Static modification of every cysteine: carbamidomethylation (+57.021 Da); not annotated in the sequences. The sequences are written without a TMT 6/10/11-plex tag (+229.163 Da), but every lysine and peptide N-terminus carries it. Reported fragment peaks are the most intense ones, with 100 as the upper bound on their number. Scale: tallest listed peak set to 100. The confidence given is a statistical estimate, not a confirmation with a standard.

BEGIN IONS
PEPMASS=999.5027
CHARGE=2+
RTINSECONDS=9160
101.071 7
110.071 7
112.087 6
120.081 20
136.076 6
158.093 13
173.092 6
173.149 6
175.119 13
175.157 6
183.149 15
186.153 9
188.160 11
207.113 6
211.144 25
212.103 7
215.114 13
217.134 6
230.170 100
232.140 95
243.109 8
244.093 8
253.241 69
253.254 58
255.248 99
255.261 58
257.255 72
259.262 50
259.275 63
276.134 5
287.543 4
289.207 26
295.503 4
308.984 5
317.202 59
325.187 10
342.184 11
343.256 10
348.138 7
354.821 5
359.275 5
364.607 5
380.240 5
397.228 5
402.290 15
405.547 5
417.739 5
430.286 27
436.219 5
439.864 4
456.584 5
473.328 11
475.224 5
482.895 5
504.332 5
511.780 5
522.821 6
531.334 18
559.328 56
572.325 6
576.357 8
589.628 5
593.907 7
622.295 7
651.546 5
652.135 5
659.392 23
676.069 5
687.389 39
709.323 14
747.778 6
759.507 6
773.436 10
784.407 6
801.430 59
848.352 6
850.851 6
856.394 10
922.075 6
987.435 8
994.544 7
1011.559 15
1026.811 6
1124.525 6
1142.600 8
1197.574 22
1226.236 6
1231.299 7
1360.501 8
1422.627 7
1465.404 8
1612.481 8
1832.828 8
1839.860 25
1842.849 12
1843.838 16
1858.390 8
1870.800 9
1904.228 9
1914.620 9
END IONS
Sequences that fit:
- SLEQNPLMFSFQDGR | 0.99
Modified residues: only the fixed ones; Precursor error: +1.4 ppm; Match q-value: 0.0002
Explained peaks: 175.12 y1 +R, 232.14 y2 +G, 475.22 y4 +QD, 622.30 y5 +F, 709.32 y6 +S, 856.39 y7 +F, 987.44 y8 +M, 1197.57 y10 +PL, 317.20 b1 +S, 430.29 b2 +L, 559.33 b3 +E, 687.39 b4 +Q, 801.43 b5 +N, 1011.56 b7 +PL, 1142.60 b8 +M, 158.09 y1-NH3, 215.11 y2-NH3, 784.41 b5-NH3, 994.54 b7-NH3, 289.21 a1, 402.29 a2, 531.33 a3, 659.39 a4, 773.44 a5, 325.19 internal-NPL, 342.18 internal-PLM, 101.07 imm(Q), 112.09 imm(R-NH3), 120.08 imm(F), 230.17 intact tag

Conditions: Material from Mytilus galloprovincialis was analysed. Experimental condition: material: oocytes; multiplexed conditions: seawater control, DMSO 1.5 M, ethylene glycol 1.5 M, each cryoprotectant with flash freezing or monitored slow freezing; fraction: 5. Digestion of the proteins employed trypsin. The experiment used LTQ Orbitrap Elite as its mass spectrometer.